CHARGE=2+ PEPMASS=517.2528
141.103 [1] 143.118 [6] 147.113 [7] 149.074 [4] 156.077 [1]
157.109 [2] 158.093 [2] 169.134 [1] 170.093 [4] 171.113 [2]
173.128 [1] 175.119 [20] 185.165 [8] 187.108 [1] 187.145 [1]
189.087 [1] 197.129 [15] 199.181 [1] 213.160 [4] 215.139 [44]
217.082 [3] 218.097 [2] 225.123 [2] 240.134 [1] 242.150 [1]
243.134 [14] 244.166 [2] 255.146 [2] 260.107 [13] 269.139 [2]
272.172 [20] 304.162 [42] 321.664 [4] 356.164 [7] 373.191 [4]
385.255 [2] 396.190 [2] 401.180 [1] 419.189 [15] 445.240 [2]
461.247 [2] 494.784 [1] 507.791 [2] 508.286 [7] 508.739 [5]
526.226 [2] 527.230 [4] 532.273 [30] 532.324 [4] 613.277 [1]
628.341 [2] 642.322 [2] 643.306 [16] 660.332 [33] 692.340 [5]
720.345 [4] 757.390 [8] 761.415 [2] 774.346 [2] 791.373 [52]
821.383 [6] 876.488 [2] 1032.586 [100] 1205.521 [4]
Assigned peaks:
175.12 → y1
304.16 → y2
419.19 → y3
532.27 → y4
660.33 → y5
791.37 → y6
396.19 → y6^2+
243.13 → b2
157.11 → y1-18
158.09 → y1-17
401.18 → y3-18
642.32 → y5-18
643.31 → y5-17
321.66 → y5-18^2+
774.35 → y6-17
225.12 → b2-18
356.16 → b3-18
215.14 → a2
508.74 → prec-17^2+
242.15 → internal-QI
260.11 → internal-MQ
373.19 → internal-IMQ
Assignment: EIMQIDER 99%
Precursor mass error: +0.1 ppm; Explained intensity: 55%; Cleavages seen: 6 of 7

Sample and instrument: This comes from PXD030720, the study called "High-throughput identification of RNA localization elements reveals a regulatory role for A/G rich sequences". Sample: Mus musculus. Sample details: material: RNA pull-down eluate from differentiated neuronal cell lysate; extract: desthiobiotinylated RNA affinity purification. Enzyme: trypsin. The data come from Q Exactive HF. Peaks come from MaxQuant's processed lists, in which most multiply charged fragments are given as 1+.